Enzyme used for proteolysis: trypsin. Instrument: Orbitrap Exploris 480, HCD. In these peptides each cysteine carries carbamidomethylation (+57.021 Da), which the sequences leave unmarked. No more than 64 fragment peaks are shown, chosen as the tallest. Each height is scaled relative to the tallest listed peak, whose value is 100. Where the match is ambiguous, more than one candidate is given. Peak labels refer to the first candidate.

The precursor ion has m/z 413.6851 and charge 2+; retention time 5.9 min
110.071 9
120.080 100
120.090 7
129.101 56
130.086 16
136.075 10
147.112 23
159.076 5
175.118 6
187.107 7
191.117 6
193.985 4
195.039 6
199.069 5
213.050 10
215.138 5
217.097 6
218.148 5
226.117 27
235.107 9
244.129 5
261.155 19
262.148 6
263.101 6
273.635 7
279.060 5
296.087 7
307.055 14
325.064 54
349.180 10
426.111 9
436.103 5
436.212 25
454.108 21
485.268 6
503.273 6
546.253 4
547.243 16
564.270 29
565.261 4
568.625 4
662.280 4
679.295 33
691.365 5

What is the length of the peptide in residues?
It contains 7 residues.

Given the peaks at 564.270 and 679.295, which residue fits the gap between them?
Gap 115.025: aspartate (D), residue mass 115.027.

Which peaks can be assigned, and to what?
y1+ 175.118, y2+ 262.148, y3+ 349.180, y4+ 436.212, y5+ 564.270, y6+ 679.295, b2+ 263.101, y5-NH3+ 547.243, y5-H2O++ 273.635, a2+ 235.107, F immonium 120.080

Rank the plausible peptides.
1. FDQSSSR - confident, 99%

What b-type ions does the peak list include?
b2.

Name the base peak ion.
The ion at m/z 120.080 is F immonium, corresponding to the immonium ion of phenylalanine.